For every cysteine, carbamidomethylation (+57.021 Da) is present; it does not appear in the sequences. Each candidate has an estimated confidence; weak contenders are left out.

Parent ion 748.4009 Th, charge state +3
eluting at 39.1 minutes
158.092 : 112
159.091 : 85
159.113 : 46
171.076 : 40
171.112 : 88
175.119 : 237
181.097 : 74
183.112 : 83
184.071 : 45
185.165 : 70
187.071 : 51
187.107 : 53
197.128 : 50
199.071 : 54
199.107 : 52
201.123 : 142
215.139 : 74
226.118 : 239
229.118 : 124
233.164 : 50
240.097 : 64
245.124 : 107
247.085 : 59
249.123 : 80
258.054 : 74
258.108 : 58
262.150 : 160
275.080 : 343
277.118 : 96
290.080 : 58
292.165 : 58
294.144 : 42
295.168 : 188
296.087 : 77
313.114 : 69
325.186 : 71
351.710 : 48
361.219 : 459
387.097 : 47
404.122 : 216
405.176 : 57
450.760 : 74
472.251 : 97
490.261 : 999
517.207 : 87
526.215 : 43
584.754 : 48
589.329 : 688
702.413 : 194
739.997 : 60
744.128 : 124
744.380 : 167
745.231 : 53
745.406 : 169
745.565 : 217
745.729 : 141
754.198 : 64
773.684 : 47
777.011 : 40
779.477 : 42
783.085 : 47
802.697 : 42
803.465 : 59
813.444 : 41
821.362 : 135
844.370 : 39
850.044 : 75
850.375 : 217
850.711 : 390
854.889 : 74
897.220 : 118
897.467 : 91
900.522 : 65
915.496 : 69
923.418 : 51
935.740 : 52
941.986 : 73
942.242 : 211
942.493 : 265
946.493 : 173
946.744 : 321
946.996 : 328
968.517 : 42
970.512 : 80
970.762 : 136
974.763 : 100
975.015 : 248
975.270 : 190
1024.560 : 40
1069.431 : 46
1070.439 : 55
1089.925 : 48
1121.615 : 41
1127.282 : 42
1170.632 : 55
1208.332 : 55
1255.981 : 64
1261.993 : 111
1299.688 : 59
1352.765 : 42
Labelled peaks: 175.12 [y1], 262.15 [y2], 490.26 [y4], 589.33 [y5], 295.17 [y5^2], 702.41 [y6], 351.71 [y6^2], 158.09 [y1-NH3], 245.12 [y2-NH3], 472.25 [y4-H2O]
Best candidate: QRSLEQLDELITDLVIDSR
Est. probability: 90%
Modified residues: none | Elemental formula: C95H163N27O35 | Theoretical neutral mass: 2242.1805 Da | Cleavages seen: 5 of 18 | Measured neutral mass: 2242.181 Da | Order taken from the database: Q1-D13, I16-D17

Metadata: Digest: trypsin. Fragmented using HCD.